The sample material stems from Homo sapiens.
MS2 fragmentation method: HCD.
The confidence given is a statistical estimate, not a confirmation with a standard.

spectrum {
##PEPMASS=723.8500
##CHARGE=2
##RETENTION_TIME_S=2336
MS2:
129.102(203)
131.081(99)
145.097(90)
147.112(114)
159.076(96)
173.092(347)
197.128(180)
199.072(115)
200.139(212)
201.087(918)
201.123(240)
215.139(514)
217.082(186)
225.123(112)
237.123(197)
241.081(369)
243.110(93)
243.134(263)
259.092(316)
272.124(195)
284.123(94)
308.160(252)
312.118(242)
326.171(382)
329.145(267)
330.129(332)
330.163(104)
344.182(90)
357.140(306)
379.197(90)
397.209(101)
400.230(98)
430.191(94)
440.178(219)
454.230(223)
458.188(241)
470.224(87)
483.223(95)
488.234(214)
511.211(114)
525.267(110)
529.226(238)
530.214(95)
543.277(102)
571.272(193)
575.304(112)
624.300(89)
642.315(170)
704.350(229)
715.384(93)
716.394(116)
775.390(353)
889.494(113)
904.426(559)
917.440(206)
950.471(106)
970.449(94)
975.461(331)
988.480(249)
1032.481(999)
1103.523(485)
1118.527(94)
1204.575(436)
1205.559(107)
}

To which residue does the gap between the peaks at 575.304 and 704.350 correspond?
The gap equals 129.046 and corresponds to glutamate (E), which has a residue mass of 129.043.

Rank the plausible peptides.
ELTAGAEAEAEEVK
Conf.: confident, 99%

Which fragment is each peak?
147.112	y1
575.304	y5
704.350	y6
775.390	y7
904.426	y8
975.461	y9
488.234	y9(2+)
1032.481	y10
1103.523	y11
1204.575	y12
243.134	b2
344.182	b3
543.277	b6
129.102	y1-18
225.123	b2-18
326.171	b3-18
397.209	b4-18
454.230	b5-18
525.267	b6-18
215.139	a2
145.097	internal TA-28
173.092	internal TA
201.087	internal AE
241.081	internal EE-18
259.092	internal EE
272.124	internal AEA
312.118	internal EAE-18
329.145	internal AGAE
330.129	internal EAE

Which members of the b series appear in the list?
b2, b3 and b6.

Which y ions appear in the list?
y1, y5, y6, y7, y8, y9, y10, y11 and y12.

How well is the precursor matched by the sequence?
Calc. m/z 723.8516, error -2.2 ppm.

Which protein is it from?
Testis-specific Y-encoded-like protein 1 (TSPYL1, Q9H0U9), residues 143 to 156.